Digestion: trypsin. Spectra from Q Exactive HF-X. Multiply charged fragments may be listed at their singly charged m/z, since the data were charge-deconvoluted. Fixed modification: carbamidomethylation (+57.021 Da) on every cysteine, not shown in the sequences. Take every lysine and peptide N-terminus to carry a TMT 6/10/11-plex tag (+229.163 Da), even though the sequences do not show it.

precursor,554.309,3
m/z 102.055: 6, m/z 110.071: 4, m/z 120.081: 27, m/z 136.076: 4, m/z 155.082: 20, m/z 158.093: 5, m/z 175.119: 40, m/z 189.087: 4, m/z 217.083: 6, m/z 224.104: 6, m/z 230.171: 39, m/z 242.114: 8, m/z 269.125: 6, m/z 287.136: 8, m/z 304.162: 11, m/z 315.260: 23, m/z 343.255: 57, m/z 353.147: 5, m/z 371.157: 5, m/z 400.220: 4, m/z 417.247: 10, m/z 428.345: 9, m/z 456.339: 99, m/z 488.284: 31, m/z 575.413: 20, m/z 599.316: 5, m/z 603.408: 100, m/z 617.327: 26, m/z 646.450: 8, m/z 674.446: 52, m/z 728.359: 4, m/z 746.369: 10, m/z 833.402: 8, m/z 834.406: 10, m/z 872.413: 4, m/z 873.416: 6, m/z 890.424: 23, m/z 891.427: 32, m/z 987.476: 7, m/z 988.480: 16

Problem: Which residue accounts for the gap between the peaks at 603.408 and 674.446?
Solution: With a residue mass of 71.037, alanine (A) matches the gap of 71.038.

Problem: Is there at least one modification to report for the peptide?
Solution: No modifications to list.

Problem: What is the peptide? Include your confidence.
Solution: ILFAPGSEEAIER - high

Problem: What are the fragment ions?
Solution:
- imm(E), 102.055
- imm(F), 120.081
- int(PG), 155.082
- y1-NH3, 158.093
- y1, 175.119
- int(SE-CO), 189.087
- int(SE), 217.083
- int(PGS-H2O), 224.104
- tag ion, 230.171
- int(PGS), 242.114
- y2-NH3, 287.136
- y2, 304.162
- a1, 315.260
- b1, 343.255
- int(PGSE), 371.157
- y3-NH3, 400.220
- y3, 417.247
- a2, 428.345
- b2, 456.339
- y4, 488.284
- a3, 575.413
- y5-H2O, 599.316
- b3, 603.408
- y5, 617.327
- a4, 646.450
- b4, 674.446
- y6-H2O, 728.359
- y6, 746.369
- y7, 833.402
- y8-H2O, 872.413
- y8, 890.424
- y9, 987.476

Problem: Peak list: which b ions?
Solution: b1, b2, b3 and b4.

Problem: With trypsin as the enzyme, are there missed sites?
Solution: No missed cleavages.

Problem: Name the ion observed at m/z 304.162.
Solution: Peak at m/z 304.162, assigned y2: the last 2 residues (ER), charge 1+.